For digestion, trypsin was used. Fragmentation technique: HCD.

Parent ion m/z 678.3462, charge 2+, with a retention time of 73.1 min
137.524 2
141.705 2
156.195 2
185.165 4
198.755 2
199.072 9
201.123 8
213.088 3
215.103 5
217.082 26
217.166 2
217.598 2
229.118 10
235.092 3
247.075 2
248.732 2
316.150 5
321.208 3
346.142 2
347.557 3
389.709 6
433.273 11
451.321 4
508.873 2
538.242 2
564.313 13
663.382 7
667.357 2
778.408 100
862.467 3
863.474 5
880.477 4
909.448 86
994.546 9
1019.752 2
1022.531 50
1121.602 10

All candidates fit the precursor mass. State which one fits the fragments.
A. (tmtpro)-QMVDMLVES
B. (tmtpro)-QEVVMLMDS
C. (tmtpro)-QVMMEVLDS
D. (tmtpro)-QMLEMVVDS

Choose A, (tmtpro)-QMVDMLVES.

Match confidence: 99%
Fragment annotation: 235.092 is y2, 433.273 is b1, 564.313 is b2, 663.382 is b3, 778.408 is b4, 909.448 is b5, 1022.531 is b6, 1121.602 is b7, 217.082 is y2-H2O, 316.150 is y3-H2O, 201.123 is internal-VE-CO, 215.103 is internal-VD, 229.118 is internal-VE, 247.075 is internal-DM, 346.142 is internal-MVD